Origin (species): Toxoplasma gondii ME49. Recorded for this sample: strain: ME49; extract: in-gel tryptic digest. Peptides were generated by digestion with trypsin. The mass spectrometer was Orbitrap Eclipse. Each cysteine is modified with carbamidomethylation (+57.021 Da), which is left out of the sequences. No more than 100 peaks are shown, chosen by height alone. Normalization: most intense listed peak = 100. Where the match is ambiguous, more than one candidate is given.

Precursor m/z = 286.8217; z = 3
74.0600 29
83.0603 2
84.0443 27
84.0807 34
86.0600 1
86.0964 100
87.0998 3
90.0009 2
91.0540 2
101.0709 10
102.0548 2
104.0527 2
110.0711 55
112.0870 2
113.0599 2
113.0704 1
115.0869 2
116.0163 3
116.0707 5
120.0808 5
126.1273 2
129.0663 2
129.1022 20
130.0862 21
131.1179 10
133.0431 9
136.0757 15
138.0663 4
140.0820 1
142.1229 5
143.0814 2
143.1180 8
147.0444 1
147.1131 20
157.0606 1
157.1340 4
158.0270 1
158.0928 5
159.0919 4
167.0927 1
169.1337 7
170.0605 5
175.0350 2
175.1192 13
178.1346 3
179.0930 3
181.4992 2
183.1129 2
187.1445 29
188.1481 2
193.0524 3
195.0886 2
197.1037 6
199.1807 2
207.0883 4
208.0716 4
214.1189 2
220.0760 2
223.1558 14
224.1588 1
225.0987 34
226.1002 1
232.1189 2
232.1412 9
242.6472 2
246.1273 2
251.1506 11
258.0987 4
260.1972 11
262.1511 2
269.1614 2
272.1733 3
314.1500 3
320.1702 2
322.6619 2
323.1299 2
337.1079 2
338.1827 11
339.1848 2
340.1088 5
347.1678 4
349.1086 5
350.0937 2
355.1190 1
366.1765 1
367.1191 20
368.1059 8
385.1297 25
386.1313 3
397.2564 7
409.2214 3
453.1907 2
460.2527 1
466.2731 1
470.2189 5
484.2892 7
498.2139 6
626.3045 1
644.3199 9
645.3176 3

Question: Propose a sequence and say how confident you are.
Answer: TLCSHIK [99%]

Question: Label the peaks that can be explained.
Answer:
ion	m/z
y1 +K	147.1131
y1++	74.0600
y2 +I	260.1972
y3 +H	397.2564
y4 +S	484.2892
y4++	242.6472
y5 +C	644.3199
y5++	322.6619
y1-H2O	129.1022
y1-NH3	130.0862
y4-H2O	466.2731
y5-H2O	626.3045
y5-NH3++	314.1500
a2	187.1445
internal-SHI-H2O	320.1702
internal-SHI	338.1827
internal-CSH-H2O	367.1191
internal-CSH	385.1297
internal-LCSH	498.2139
imm. K-NH3	84.0807
imm. L/I	86.0964
imm. H	110.0711
imm. C(cam)	133.0431
imm. L/I isotope	87.0998
a2 isotope	188.1481
internal-SHI isotope	339.1848
internal-CSH isotope	386.1313
y5 isotope	645.3176

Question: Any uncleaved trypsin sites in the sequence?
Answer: None were missed.

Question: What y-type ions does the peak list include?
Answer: y1, y2, y3, y4 and y5.

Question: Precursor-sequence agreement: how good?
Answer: Calculation gives m/z 286.8216, hence an error of +0.4 ppm.